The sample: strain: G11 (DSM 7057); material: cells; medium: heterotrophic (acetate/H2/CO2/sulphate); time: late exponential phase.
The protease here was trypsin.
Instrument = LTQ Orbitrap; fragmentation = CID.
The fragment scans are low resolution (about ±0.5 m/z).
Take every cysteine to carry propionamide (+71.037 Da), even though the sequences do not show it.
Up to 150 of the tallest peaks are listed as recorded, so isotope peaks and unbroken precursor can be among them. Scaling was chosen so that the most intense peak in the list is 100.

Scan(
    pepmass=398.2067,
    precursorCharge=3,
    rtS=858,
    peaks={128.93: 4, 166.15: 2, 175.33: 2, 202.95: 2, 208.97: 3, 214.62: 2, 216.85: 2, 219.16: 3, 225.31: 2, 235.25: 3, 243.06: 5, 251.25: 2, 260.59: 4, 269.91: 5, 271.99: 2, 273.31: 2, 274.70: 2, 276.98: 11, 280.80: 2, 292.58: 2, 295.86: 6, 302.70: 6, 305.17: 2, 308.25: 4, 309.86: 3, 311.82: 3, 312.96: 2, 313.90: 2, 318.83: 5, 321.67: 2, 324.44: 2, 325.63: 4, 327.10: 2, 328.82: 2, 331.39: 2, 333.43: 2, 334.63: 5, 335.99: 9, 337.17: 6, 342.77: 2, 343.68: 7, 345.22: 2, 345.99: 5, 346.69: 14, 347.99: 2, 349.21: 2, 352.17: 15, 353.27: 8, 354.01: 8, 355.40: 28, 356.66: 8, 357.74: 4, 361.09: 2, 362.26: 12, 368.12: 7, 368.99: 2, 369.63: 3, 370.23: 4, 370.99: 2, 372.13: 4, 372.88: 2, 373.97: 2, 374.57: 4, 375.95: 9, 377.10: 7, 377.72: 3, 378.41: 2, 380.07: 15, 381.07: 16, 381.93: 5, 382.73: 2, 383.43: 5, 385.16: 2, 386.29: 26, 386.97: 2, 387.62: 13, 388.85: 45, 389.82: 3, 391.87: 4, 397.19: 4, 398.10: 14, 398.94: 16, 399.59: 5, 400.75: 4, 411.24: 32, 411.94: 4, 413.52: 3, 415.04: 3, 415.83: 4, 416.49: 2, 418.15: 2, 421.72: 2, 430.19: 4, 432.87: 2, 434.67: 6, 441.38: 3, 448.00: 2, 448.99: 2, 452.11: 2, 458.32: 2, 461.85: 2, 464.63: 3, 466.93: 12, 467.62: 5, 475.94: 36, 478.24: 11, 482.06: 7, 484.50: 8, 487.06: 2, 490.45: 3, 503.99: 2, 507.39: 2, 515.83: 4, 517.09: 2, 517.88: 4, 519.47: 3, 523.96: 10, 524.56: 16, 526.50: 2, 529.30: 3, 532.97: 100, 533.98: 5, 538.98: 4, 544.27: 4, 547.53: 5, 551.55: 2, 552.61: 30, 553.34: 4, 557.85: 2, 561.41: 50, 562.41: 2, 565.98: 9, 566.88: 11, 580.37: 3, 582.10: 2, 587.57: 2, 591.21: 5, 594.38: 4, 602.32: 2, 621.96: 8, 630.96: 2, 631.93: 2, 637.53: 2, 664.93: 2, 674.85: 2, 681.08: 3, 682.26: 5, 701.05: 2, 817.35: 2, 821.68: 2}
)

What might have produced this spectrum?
{"AGNEEAHPVLR": 0.99}

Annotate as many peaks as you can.
243.06 = b3; 355.40 = b7++; 372.13 = b4; 411.24 = y7++; 466.93 = y8-H2O++; 475.94 = y8++; 484.50 = y4; 523.96 = y9-H2O++; 532.97 = y9++; 561.41 = y10++

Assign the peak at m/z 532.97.
m/z 532.97, ion y9++, the last 9 residues (NEEAHPVLR), charge 2+.

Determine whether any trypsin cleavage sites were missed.
Missed sites: 0.